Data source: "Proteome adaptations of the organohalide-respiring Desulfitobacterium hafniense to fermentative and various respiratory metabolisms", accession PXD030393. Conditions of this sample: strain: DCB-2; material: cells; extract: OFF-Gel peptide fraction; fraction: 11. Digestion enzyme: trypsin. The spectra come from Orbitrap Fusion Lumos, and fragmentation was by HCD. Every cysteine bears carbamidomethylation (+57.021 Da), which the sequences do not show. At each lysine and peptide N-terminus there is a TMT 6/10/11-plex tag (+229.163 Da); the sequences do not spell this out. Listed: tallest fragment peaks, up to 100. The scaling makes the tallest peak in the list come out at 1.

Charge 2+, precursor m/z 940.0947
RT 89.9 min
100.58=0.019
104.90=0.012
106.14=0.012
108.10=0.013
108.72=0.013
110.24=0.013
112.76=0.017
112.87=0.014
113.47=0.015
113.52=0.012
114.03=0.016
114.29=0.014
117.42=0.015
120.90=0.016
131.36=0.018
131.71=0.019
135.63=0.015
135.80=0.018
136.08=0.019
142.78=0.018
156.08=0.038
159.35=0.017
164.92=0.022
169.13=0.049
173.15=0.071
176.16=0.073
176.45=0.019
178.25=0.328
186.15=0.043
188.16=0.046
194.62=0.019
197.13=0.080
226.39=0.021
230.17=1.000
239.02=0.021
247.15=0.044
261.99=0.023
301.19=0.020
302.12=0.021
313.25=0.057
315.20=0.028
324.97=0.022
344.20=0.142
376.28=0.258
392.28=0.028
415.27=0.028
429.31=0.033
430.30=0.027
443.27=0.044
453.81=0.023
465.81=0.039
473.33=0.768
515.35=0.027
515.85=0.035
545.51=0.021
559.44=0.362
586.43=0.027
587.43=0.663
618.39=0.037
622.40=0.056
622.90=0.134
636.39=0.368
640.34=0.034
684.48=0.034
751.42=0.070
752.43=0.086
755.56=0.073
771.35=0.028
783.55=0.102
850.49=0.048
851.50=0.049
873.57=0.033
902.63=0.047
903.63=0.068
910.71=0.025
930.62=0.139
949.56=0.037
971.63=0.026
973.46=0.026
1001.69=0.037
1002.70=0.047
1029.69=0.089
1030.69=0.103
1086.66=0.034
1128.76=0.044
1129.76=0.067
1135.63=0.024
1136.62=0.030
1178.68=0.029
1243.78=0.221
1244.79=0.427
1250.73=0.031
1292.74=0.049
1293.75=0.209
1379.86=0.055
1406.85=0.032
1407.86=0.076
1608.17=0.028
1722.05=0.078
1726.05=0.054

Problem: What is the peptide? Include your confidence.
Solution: KPVFVVDYPK
Probability: 0.99

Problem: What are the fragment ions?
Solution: tag ion = 230.17; y2 = 473.33; b1 = 587.43; y3 = 636.39; a1 = 559.44; y1 = 376.28; b7 = 1243.78; internal PVF = 344.20; b4 = 930.62; b5 iso1 = 1030.69; b3 = 783.55; b5 = 1029.69; internal PV = 197.13; a3 = 755.56; y4 = 751.42; b7++ = 622.40; y5 iso1 = 851.50; y9 = 1292.74; internal PV-CO = 169.13; y5 = 850.49; a4 = 902.63; a5 iso1 = 1002.70; internal PVFV = 443.27; internal VF = 247.15; b6 = 1128.76; a5 = 1001.69; y6 = 949.56; y3-H2O = 618.39; b2 = 684.48; b8 = 1406.85; y8-NH3 = 1178.68; b5++ = 515.35; Imm-Y = 136.08

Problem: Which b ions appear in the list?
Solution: b1, b2, b3, b4, b5, b6, b7 and b8.

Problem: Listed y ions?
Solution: y1, y2, y3, y4, y5, y6 and y9.

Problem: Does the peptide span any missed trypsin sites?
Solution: No missed cleavages.